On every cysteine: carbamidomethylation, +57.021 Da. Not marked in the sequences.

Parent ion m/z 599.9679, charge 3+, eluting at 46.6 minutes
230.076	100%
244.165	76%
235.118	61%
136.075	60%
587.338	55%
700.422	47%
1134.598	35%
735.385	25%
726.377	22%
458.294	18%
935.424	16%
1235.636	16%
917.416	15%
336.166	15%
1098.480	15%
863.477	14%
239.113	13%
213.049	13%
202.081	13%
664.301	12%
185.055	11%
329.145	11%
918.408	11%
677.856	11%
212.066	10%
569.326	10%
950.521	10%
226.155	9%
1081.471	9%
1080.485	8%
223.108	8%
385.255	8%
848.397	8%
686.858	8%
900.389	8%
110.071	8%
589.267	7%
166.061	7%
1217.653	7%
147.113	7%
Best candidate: DNVPHTPSSYIETLPK, 99%
Theoretical neutral mass: 1796.8945 Da
Cleavages seen: 12 of 15
Source protein: Nucleosome assembly protein 1-like 4 (NAP1L4, Q99733)
Location: 46-61
Taxon: Homo sapiens
Order taken from the database: D1-N2, P7-S8, T13-L14
Labelled peaks: {"immonium H": 110.071, "immonium Y": 136.075, "y1": 147.113, "a2": 202.081, "b2-18": 212.066, "b2-17": 213.049, "y2-18": 226.155, "b2": 230.076, "internal PH": 235.118, "internal HT": 239.113, "y2": 244.165, "b3": 329.145, "internal PHT": 336.166, "y4": 458.294, "y5-18": 569.326, "y5": 587.338, "b6": 664.301, "y12-18^2+": 677.856, "y12^2+": 686.858, "y6": 700.422, "y13-18^2+": 726.377, "y13^2+": 735.385, "b8": 848.397, "y7": 863.477, "b9-18": 917.416, "b9": 935.424, "y8": 950.521, "b10-18": 1080.485, "b10": 1098.480, "y10": 1134.598, "y11-18": 1217.653, "y11": 1235.636}

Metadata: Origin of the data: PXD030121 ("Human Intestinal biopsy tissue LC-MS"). Sample: Homo sapiens. Recorded for this sample: material: colon biopsy tissue; clinical group: severe ulcerative colitis; treatment: none (no infliximab history). Enzyme: trypsin. How were the spectra acquired? On Orbitrap Exploris 480, using HCD.